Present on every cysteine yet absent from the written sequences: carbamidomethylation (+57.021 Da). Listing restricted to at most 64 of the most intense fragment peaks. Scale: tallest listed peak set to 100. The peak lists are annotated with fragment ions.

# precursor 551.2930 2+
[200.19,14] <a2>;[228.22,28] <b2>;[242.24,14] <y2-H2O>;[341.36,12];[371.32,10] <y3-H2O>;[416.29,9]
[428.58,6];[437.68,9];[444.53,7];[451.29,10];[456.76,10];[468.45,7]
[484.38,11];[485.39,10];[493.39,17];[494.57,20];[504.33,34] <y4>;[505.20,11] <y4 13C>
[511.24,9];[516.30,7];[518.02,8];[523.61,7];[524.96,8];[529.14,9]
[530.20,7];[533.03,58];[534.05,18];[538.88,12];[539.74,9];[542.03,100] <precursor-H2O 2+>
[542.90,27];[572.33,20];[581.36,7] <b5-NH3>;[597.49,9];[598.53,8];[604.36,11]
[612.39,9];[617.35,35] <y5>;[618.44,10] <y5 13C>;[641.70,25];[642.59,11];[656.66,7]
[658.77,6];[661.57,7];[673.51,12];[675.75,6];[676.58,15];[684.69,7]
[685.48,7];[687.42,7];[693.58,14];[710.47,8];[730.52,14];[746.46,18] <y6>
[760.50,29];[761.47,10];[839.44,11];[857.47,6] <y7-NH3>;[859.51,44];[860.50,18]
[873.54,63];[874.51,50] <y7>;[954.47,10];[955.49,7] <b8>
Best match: LNQELDELK (95%)
Modifications: none
Molecular formula: C47H80N12O18
Calculated mass: 1100.5714 Da
Error: +0.1 ppm
Matched intensity: 33%
Cleavages seen: 5 of 8
Neutral mass: 1100.571 Da
Stretches of unproven order: L1-N2, D6-L8

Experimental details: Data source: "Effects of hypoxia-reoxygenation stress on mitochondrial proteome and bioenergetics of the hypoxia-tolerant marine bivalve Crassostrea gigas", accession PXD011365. The sample comes from Magallana gigas. The sample: material: gill mitochondria; extract: phosphoprotein-enriched mitochondrial proteins. The proteins had been digested by trypsin. Fragments were measured at unit resolution, so match them within 0.5 m/z.